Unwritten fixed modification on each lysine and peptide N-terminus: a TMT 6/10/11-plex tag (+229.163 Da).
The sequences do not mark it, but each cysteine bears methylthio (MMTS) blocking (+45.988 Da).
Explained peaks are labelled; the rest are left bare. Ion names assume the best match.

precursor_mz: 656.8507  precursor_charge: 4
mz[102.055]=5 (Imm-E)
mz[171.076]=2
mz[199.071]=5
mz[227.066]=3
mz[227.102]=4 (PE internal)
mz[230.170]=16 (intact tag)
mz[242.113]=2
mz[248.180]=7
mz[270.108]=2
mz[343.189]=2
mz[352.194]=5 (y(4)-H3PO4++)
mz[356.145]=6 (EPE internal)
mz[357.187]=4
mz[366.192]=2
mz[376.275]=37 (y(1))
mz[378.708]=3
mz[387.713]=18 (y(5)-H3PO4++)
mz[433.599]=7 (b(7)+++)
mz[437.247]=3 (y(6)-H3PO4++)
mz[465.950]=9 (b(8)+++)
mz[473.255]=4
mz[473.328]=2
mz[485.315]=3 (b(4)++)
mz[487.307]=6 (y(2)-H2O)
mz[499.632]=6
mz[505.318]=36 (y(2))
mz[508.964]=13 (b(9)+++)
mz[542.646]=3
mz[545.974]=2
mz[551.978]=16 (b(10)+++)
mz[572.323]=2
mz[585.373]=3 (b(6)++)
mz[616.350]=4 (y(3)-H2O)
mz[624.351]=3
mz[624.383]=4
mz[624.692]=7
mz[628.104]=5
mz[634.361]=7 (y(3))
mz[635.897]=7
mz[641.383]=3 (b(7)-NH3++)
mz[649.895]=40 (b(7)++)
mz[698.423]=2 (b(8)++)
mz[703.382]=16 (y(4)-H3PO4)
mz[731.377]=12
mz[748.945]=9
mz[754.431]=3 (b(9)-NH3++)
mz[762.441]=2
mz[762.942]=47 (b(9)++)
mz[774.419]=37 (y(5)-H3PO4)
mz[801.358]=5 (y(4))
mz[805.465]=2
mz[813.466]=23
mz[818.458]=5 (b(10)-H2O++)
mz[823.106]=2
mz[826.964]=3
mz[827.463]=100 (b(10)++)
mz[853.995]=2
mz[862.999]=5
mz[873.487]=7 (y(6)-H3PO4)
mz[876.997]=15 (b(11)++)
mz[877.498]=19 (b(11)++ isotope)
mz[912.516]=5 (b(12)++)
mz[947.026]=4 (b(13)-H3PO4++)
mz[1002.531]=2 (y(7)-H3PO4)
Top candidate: KRPEVTEPEEVAS[Phospho]EEK
Match probability: 99%
Modified residues: phosphorylation on S13
Molecular formula: C102[13C]12H190N24[15N]3O40P
Precursor mass error: +0.8 ppm
Explained intensity: 78%
Backbone bonds with an ion: 11 of 15
Protein match: Monocarboxylate transporter 4 (Slc16a3, P57787)
Protein positions: 418-433
Organism: Mus musculus

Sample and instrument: Sampled organism(s): Mus musculus. Sample conditions: strain: C57BL/6J; material: quadriceps muscle; extract: TiO2 phosphopeptide enrichment (acetyl-lysine flow-through); sex: female; mixed groups: young, aged, aged + Corylin, pooled reference. The protease used was trypsin. Instrument = Orbitrap Fusion Lumos.